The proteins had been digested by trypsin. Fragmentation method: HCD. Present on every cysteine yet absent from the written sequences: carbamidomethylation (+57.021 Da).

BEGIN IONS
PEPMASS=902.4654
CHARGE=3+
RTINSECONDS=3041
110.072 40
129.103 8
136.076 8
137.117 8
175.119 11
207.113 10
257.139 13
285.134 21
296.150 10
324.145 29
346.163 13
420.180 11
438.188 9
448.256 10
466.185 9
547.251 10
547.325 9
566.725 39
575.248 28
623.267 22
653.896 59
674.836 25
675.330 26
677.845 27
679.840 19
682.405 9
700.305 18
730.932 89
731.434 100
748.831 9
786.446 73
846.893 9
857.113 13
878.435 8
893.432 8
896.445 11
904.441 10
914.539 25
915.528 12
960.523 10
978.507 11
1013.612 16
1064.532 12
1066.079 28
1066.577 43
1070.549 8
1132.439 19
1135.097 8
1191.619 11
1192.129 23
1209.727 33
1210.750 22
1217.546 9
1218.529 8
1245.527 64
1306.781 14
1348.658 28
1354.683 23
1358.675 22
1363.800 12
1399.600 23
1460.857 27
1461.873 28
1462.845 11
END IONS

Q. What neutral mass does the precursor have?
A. 2704.374 Da; that is (m/z − 1.00728) times 3.

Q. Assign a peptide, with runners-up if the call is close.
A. HWNHPDSEELPGPPVVKPQSVTVR
Assignment confidence: 0.99
Other possibilities: none

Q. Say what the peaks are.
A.
y1 175.119
y7 786.446
y8 914.539
y9 1013.612
y11 1209.727
y12 1306.781
y12^2 653.896
y13 1363.800
y13^2 682.405
y14 1460.857
y14^2 730.932
y20^2 1066.079
y22^2 1191.619
b2 324.145
b3 438.188
b4 575.248
b9 1132.439
b9^2 566.725
b10 1245.527
b10^2 623.267
b12 1399.600
b12^2 700.305
b13^2 748.831
b15^2 846.893
b3-H2O 420.180
a2 296.150
a4 547.251
int. PGPPV 448.256
int. PGPPVV 547.325
imm(H) 110.072
y14^2 M+1 731.434
y20^2 M+1 1066.577
y22^2 M+1 1192.129
y14 M+1 1461.873